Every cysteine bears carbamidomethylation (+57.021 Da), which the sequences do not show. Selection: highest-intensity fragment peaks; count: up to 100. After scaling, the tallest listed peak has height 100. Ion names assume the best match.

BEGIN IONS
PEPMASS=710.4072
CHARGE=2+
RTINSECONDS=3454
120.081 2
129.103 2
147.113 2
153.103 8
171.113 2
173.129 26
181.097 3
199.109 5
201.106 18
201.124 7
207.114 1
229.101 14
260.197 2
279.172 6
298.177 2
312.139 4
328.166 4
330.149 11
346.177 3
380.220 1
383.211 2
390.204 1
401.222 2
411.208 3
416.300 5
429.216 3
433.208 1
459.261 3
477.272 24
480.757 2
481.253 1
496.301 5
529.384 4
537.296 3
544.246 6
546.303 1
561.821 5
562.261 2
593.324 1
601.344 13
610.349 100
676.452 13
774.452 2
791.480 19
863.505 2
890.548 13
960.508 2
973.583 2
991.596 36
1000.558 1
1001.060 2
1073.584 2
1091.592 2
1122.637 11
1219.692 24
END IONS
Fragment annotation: 147.113 is y1 | 260.197 is y2 | 416.300 is y3 | 529.384 is y4 | 676.452 is y5 | 791.480 is y6 | 890.548 is y7 | 991.596 is y8 | 496.301 is y8 2+ | 1122.637 is y9 | 561.821 is y9 2+ | 1219.692 is y10 | 610.349 is y10 2+ | 201.124 is b2 | 298.177 is b3 | 429.216 is b4 | 129.103 is y1-H2O | 774.452 is y6-NH3 | 973.583 is y8-H2O | 601.344 is y10-H2O 2+ | 411.208 is b4-H2O | 173.129 is a2 | 401.222 is a4 | 201.106 is internal-PM-CO | 229.101 is internal-PM | 312.139 is internal-PMT-H2O | 330.149 is internal-PMT | 544.246 is internal-PMTVD | 120.081 is F immonium
Match: SIPMTVDFIRLK
Confidence: confident, 99%
Mods: none
Intensity explained: 80%
Cleavages seen: 10 of 11

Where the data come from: Source organism: Homo sapiens. The proteins underwent trypsin digestion. Fragmentation | HCD.